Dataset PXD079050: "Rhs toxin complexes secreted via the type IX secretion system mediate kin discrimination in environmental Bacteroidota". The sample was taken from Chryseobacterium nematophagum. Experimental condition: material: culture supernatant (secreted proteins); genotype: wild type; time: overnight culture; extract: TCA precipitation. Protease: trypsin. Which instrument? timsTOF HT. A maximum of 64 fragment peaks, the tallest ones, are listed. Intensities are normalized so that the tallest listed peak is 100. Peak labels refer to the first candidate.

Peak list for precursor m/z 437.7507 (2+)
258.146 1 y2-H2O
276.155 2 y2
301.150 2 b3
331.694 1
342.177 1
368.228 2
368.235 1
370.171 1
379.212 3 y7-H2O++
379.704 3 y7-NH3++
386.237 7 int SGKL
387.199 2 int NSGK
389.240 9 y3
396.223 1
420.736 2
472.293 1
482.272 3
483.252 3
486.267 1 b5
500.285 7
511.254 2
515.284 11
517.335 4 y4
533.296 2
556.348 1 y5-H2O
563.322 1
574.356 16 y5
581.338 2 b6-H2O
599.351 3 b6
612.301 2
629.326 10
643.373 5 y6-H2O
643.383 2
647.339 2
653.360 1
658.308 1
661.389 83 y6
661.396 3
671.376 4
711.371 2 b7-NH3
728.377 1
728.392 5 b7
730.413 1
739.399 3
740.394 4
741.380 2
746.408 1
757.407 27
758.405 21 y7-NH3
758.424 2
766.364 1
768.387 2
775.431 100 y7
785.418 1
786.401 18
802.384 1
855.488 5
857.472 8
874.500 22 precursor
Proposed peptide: VNSGKLEK (almost certain, 99%)
Modified residues: none | Chemical formula: C37H67N11O13 | Theoretical neutral mass: 873.4920 Da | Error: -5.9 ppm | Explained intensity: 67% | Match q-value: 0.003 | Source protein: T9SS C-terminal target domain-containing protein (D1632_11050, A0A3M7LD22) | Position in protein: 941-948 | Measured neutral mass: 873.487 Da | Residues whose order the peaks leave open: none